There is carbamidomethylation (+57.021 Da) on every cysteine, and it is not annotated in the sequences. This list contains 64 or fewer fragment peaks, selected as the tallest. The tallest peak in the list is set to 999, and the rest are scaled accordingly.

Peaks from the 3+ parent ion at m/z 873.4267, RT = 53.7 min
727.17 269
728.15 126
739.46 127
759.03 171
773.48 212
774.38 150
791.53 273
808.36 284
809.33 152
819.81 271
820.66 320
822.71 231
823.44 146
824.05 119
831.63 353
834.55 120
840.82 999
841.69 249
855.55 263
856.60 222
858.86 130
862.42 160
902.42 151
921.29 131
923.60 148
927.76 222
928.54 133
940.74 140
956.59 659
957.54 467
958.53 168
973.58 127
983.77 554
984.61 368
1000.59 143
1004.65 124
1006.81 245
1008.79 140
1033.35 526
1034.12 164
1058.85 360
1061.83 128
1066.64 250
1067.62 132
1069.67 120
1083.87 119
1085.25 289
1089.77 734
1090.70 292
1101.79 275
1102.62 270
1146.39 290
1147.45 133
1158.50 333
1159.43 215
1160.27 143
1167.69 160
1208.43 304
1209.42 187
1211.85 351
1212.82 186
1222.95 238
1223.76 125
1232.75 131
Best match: SLQKENQEPLGYEEAEDQILER - probable
Mods: none
Explained intensity: 13%
Backbone bonds with an ion: 8 of 21
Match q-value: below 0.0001
From protein: Nestin (Nes, P21263)
Location: 784-805
Taxon: Rattus norvegicus
Order not fixed by the main ion series: S1-E8, P9-L10, G11-E13, D17-I19, E21-R22
Explained peaks: 773.48 [y(6)], 902.42 [y(7)], 973.58 [y(8)], 831.63 [y(14)^2+], 1167.69 [b(10)], 759.03 [b(13)^2+], 823.44 [b(14)^2+], 923.60 [b(16)^2+], 1101.79 [b(19)^2+], 1158.50 [b(20)^2+]

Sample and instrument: The sample analysed here came from Rattus norvegicus. Protein cleavage by trypsin. Spectra from Orbitrap Fusion Lumos. Fragments were measured at unit resolution, so match them within 0.5 m/z.